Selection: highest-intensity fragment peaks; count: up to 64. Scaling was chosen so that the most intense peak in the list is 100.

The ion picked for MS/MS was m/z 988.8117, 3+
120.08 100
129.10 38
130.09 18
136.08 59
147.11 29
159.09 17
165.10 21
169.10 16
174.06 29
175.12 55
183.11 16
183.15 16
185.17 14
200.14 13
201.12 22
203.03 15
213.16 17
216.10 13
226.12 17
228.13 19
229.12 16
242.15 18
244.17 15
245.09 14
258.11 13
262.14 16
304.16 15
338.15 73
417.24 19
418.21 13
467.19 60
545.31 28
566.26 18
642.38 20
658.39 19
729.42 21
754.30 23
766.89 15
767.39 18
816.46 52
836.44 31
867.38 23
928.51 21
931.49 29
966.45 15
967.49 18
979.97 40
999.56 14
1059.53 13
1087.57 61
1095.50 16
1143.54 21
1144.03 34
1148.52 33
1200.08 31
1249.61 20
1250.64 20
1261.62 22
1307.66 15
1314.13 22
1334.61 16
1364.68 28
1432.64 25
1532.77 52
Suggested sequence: FW[+3.9949]EVISDEHGIDPAGGYVGDSALQLER (confidence 85%); or something unlisted (confidence 15%)
Modifications: oxidation to kynurenine on W2; Precursor error: +6.6 ppm; Intensity explained: 64%; Backbone bonds with an ion: 17 of 26; Protein: Tubulin beta-6 chain (TUBB6, Q9BUF5); Position in protein: 20-46; Protein's organism: Homo sapiens
Ion assignments: {"immonium F": 120.08, "b2": 338.15, "y10": 1087.57, "b3": 467.19, "immonium Y": 136.08, "y1": 175.12, "y7": 816.46, "y15": 1532.77, "y22++ isotope": 1144.03, "y23++": 1200.08, "y8": 931.49, "y13": 1364.68, "y4": 545.31, "b12": 1432.64, "int. IS": 201.12, "y25++": 1314.13, "y22++": 1143.54, "y6": 729.42, "y24++": 1249.61, "y11": 1250.64, "y5": 658.39, "y3": 417.24, "y15++ isotope": 767.39, "b4": 566.26, "int. LQ": 242.15, "int. VI": 213.16, "immonium W": 159.09, "int. PAG": 226.12, "int. IS-H2O": 183.11, "int. PA": 169.10, "int. EV": 229.12, "y12": 1307.66, "y2": 304.16, "y15++": 766.89, "int. VI-CO": 185.17}

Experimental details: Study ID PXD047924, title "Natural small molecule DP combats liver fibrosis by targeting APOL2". The sample material stems from Homo sapiens. Recorded for this sample: strain: LX-2; material: hepatic stellate cell lysate (in vitro labeling); comparison: 10 µM DP-PT probe versus 10 µM DP-PT probe plus 50 µM DP. Proteolytic enzyme: trypsin. Acquisition details: instrument Q Exactive, fragmentation HCD.